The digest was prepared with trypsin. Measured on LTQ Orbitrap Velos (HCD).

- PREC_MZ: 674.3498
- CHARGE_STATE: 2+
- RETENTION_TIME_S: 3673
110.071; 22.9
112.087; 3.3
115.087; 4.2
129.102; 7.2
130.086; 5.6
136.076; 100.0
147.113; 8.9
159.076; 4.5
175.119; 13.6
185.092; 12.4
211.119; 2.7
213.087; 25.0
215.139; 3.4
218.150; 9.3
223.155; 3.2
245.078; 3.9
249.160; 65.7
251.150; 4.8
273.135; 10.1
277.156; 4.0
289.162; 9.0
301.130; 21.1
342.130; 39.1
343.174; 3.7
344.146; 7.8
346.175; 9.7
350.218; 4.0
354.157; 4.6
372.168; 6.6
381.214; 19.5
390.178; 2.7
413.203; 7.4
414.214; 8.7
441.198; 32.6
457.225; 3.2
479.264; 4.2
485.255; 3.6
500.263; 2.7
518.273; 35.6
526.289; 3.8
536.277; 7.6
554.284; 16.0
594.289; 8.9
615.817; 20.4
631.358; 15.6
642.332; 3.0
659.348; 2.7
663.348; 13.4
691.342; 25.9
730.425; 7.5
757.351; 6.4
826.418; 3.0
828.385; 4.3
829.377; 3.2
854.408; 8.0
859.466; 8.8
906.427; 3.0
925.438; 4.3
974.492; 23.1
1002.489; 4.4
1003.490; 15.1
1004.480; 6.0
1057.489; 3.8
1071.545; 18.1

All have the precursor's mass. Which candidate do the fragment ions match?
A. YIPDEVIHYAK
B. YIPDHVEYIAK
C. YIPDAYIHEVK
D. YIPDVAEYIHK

YIPDEVIHYAK, listed as A.

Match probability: 99%
Peak identities: 110.07 [imm H], 129.10 [y1-H2O], 130.09 [y1-NH3], 136.08 [imm Y], 147.11 [y1], 185.09 [internal PD-CO], 213.09 [internal PD], 218.15 [y2], 223.16 [internal IH-CO], 245.08 [internal DE], 249.16 [a2], 251.15 [internal IH], 273.14 [internal HY-CO], 277.16 [b2], 301.13 [internal HY], 342.13 [internal PDE], 344.15 [internal DEV], 350.22 [internal VIH], 372.17 [internal HYA], 381.21 [y3], 414.21 [internal IHY], 441.20 [internal PDEV], 479.26 [internal EVIH], 500.26 [y4-H2O], 518.27 [y4], 536.28 [y9^2], 554.28 [internal PDEVI], 631.36 [y5], 691.34 [internal PDEVIH], 730.43 [y6], 859.47 [y7], 974.49 [y8], 1071.55 [y9]